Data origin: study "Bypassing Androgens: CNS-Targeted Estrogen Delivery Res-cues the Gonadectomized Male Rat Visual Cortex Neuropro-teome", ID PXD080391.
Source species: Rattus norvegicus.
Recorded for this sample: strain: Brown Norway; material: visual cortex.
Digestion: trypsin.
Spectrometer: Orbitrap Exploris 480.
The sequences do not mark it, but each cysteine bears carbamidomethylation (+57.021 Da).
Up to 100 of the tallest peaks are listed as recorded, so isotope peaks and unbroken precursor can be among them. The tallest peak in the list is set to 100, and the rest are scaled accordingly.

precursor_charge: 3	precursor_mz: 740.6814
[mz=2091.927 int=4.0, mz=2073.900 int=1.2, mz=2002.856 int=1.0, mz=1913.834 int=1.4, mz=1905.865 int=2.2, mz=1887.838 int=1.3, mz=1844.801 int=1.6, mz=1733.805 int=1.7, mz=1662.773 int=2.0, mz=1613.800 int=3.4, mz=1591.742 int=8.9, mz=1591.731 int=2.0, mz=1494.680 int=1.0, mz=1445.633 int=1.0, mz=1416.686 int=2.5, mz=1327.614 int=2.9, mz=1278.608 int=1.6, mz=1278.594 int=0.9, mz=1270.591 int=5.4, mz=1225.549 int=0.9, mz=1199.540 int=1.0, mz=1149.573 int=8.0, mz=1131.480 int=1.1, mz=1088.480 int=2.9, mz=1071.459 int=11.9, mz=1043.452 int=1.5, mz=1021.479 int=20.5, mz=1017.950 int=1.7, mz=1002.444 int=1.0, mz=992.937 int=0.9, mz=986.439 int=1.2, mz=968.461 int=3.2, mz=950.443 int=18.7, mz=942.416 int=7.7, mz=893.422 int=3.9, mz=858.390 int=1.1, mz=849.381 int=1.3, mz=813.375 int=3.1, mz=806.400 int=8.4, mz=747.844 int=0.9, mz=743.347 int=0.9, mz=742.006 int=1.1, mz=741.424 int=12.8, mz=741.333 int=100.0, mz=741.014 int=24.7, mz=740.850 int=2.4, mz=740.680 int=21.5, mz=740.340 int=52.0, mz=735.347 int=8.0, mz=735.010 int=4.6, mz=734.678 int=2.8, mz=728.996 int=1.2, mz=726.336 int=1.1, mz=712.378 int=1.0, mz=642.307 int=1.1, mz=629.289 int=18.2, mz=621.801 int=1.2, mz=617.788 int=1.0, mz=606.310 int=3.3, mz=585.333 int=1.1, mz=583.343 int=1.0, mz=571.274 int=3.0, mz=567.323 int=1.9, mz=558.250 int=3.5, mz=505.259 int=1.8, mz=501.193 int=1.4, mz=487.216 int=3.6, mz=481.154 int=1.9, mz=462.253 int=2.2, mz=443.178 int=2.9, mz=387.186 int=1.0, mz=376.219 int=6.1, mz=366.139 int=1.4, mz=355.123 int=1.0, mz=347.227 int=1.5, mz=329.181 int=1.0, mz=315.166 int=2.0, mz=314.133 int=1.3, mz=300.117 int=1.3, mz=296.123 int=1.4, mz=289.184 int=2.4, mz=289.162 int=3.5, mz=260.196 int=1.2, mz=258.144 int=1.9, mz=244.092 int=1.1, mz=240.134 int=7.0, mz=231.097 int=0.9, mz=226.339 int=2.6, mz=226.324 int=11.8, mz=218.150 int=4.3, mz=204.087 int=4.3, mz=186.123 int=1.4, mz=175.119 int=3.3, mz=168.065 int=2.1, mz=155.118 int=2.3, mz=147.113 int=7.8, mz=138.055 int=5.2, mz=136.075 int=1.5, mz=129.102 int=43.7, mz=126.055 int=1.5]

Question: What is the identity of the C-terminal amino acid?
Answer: It is lysine (K).

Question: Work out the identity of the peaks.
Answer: 129.102 is y1-18, 741.014 is prec^3+i, 740.680 is prec^3, 1021.479 is y11, 950.443 is y10, 629.289 is b7, 1071.459 is b11, 1591.742 is y16, 735.347 is y7, 1149.573 is y12, 147.113 is y1, 942.416 is b10, 240.134 is int(AAP), 376.219 is y4, 1270.591 is b13, 735.010 is prec-17^3, 218.150 is y2, 2091.927 is y22, 893.422 is y9, 487.216 is b5, 558.250 is b6, 606.310 is y6, 813.375 is b9, 571.274 is int(PSEEK), 1327.614 is b14, 443.178 is int(PSEE), 734.678 is prec-18^3, 289.184 is y3, 1905.865 is y20, 315.166 is b3, 1662.773 is y17, 258.144 is int(EK), 505.259 is y5, 1017.950 is y21^2, 1733.805 is y18, 1278.608 is y13, 1844.801 is b19, 1913.834 is b20-18, 186.123 is b2, 296.123 is int(PSE-18), 849.381 is b18-18^2, 314.133 is int(PSE), 1887.838 is y20-18, 2073.900 is b22, 642.307 is int(PSEEKA), 726.336 is b8, 244.092 is int(GEG), 858.390 is b18^2, 329.181 is int(EKA), 2002.856 is b21, 1199.540 is b12, 387.186 is int(EEK), 1494.680 is y15, 743.347 is b16^2, 231.097 is int(ET), 992.937 is b21-18^2, 747.844 is y15^2

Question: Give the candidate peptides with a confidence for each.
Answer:
1) KGEGDAAPSEEKAGSAETESAAK (confidence 0.99)